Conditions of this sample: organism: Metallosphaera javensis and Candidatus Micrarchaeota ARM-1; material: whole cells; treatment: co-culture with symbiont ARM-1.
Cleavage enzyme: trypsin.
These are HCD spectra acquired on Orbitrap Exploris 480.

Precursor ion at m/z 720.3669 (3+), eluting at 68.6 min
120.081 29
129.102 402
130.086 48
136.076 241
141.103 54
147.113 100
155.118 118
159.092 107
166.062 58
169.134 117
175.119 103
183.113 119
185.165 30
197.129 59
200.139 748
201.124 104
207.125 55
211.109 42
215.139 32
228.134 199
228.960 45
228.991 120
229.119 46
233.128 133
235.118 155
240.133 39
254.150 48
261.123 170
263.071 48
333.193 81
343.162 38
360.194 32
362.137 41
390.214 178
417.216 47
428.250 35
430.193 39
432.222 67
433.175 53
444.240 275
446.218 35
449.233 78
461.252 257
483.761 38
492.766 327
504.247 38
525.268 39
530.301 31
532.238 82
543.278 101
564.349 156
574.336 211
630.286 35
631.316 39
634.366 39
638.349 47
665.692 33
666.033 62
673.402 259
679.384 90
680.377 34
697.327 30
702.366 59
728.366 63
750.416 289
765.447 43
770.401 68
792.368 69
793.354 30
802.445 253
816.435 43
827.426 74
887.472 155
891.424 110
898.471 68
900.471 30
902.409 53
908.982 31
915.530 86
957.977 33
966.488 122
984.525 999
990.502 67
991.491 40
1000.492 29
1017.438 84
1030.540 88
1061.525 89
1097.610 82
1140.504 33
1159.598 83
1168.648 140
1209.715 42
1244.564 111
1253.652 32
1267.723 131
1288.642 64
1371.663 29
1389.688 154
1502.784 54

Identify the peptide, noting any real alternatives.
#1 NLDGEKITEEDLEVIAGWK	very strong, 99%

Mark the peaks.
129.10 y1-H2O | 130.09 y1-NH3 | 147.11 y1 | 159.09 imm(W) | 200.14 a2 | 211.11 b2-NH3 | 228.13 b2 | 333.19 y2 | 343.16 b3 | 390.21 y3 | 428.25 int. GEKI | 430.19 int. DGEK | 461.25 y4 | 574.34 y5 | 673.40 y6 | 770.40 b7 | 802.45 y7 | 908.98 y16++ | 915.53 y8 | 957.98 y17-NH3++ | 966.49 y17++ | 1000.49 b9 | 1159.60 y10 | 1244.56 b11 | 1288.64 y11 | 1371.66 y12-H2O | 1389.69 y12 | 1502.78 y13

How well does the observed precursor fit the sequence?
m/z calculated: 720.3671. Resulting error: -0.2 ppm.

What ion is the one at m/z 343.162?
m/z 343.162 is assigned as b3, that is, the first 3 residues (NLD), charge 1+.